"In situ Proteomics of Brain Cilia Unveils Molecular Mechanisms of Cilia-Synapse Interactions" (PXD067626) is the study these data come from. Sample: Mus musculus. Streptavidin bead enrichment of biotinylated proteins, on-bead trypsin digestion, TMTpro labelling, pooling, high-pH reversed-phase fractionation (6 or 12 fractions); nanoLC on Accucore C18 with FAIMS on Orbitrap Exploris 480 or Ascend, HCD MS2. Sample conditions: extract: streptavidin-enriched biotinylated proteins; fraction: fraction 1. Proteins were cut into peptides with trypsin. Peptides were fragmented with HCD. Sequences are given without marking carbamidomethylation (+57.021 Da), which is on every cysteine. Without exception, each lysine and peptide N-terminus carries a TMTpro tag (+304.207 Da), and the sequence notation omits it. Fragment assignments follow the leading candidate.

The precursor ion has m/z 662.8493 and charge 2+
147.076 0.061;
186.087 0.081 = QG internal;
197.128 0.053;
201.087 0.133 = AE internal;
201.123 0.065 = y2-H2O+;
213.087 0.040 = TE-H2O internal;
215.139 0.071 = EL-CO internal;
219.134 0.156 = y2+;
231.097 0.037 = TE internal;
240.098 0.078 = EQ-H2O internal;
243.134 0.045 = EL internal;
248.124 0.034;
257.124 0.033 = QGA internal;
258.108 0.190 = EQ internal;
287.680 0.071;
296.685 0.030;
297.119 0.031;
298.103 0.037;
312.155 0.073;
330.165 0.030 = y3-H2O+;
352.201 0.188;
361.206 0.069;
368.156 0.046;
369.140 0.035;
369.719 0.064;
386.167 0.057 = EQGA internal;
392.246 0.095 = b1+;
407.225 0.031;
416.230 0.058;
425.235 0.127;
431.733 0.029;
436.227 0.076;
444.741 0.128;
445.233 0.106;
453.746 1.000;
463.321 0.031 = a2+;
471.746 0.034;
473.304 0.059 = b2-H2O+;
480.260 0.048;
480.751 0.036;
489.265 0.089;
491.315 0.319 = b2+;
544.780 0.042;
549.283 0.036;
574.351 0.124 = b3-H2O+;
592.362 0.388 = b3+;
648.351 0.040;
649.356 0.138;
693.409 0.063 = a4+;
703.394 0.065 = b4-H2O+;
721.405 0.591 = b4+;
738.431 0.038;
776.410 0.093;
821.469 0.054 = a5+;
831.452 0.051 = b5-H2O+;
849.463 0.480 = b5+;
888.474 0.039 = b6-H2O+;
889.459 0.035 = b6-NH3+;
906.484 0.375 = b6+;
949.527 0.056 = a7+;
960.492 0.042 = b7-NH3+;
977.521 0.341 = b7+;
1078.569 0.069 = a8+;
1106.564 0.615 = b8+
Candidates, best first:
1. SVTEQGAELS [0.99]
PTMs: only the fixed ones
Molecular formula: C49[13C]7H94N12[15N]2O22
Calculated monoisotopic mass: 1323.6843 Da
Precursor mass error: -0.2 ppm
Intensity explained: 63%
Cleavages seen: 8 of 9
Precursor neutral mass: 1323.684 Da
Order not fixed by the main ion series: L9-S10